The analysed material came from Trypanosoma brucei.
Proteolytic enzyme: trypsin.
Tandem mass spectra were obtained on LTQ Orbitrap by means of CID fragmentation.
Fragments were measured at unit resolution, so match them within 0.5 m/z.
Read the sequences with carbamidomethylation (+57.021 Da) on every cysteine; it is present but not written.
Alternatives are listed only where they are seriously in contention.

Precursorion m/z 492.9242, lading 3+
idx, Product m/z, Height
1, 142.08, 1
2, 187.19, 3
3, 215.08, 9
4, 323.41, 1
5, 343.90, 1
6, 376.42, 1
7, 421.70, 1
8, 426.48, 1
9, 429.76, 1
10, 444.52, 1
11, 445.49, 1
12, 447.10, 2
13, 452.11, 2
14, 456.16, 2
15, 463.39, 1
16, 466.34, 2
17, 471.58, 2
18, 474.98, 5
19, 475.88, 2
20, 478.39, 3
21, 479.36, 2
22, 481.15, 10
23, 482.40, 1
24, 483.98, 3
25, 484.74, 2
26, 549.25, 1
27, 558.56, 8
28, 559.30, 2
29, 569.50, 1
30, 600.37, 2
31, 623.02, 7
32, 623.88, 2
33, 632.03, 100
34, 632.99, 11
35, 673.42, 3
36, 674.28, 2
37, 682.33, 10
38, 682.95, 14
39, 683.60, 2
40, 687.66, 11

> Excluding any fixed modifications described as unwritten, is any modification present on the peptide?
Yes, list oxidation on M11.

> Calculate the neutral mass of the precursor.
1475.751 Da. Working: subtract the proton mass 1.00728 from the m/z, then multiply by 3.

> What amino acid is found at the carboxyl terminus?
Lysine, i.e. K.

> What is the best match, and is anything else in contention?
ITFTGVTAHPM[Oxidation]SAK - 0.99

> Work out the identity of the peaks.
y12^2+ at 632.03, y13^2+ at 682.33, b2 at 215.08, y11^2+ at 558.56, y12-18^2+ at 623.02, y13-18^2+ at 673.42, a2 at 187.19

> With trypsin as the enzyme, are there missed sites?
None present.

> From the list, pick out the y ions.
y11, y12 and y13.